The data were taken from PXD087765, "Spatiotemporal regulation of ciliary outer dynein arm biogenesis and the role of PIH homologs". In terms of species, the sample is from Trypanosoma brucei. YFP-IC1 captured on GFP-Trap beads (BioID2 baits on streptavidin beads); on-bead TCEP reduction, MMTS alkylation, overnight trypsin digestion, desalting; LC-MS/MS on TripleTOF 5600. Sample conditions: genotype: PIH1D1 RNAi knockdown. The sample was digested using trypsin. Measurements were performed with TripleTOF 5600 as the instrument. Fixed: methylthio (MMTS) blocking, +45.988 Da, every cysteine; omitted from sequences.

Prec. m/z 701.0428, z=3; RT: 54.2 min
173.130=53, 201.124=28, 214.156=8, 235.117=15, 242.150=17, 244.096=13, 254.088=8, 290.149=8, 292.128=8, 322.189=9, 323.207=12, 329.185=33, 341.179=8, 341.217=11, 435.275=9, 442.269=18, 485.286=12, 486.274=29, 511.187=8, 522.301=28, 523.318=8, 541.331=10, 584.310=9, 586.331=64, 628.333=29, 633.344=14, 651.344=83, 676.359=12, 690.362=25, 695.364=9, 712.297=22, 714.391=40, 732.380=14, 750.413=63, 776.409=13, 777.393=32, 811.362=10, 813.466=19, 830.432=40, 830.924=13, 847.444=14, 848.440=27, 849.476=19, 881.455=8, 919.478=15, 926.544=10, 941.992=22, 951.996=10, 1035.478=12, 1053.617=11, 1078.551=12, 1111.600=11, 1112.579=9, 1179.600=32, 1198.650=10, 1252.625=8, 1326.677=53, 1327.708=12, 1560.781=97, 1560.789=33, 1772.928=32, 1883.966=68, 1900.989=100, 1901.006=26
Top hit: TVQLVPHFTNDVVESIFR, 99%
Mass error: +2.9 ppm; Share of listed intensity explained: 64%; Source protein: CTP synthase (TB927.1.1240, Q4GZ95); Protein positions: 135-152; Stretches of unproven order: T1-V2, N10-D11, F17-R18
Fragment ions: y2 at 322.189 | y3 at 435.275 | y4 at 522.301 | y5 at 651.344 | y6 at 750.413 | y7 at 849.476 | y9 at 1078.551 | y10 at 1179.600 | y11 at 1326.677 | y12++ at 732.380 | y13 at 1560.781 | y14++ at 830.432 | y15 at 1772.928 | y16 at 1900.989 | b2 at 201.124 | b3 at 329.185 | b4 at 442.269 | b5 at 541.331 | b11 at 1252.625 | b12++ at 676.359 | y5-H2O at 633.344 | y16-NH3 at 1883.966 | y16-H2O++ at 941.992 | b5-H2O at 523.318 | b16-H2O++ at 881.455 | a2 at 173.130 | prec-NH3+++ at 695.364 | int. QL-CO at 214.156 | int. PH at 235.117 | int. QL at 242.150 | int. VQL at 341.217 | int. PHFTND at 712.297 | y14++ 13C at 830.924